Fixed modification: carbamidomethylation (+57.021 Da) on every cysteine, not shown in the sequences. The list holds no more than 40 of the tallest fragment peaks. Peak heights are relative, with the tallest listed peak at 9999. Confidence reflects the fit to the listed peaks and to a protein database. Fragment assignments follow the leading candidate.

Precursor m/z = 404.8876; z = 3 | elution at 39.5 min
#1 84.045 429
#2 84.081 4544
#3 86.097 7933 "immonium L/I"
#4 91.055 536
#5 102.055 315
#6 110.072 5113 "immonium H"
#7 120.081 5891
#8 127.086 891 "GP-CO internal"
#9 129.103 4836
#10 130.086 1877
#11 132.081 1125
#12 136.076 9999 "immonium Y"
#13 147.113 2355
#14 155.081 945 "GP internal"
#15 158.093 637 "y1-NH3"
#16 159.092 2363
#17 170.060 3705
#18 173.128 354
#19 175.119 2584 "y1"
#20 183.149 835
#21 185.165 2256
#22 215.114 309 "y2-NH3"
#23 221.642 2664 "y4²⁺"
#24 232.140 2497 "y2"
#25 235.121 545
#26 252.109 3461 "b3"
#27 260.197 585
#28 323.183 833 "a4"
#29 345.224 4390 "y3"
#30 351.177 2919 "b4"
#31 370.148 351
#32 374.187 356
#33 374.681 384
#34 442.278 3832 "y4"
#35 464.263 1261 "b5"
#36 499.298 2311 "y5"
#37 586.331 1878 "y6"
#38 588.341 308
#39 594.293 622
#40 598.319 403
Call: GGHVIYSGPLGR
Confidence: 0.99
Modified residues: none | Share of listed intensity explained: 61% | Bonds covered: 9 of 11 | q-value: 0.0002 | Order not shown by the fragments: G1-H3

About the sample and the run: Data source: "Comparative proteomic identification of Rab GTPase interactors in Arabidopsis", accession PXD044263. Sample organism: Arabidopsis thaliana. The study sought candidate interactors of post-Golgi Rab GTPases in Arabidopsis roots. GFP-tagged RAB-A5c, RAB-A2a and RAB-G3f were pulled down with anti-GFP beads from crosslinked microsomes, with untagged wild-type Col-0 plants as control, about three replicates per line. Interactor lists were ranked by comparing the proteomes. The sample: strain: Col-0; material: roots; treatment: naphthyl acetic acid; dose: 5 µM; time: 3 days after treatment (17 days growth); medium: 0.3x Murashige and Skoog, 1% sucrose, liquid; extract: anti-GFP co-immunoprecipitation of crosslinked microsomes. The digestion used trypsin. The spectra were recorded on Q Exactive.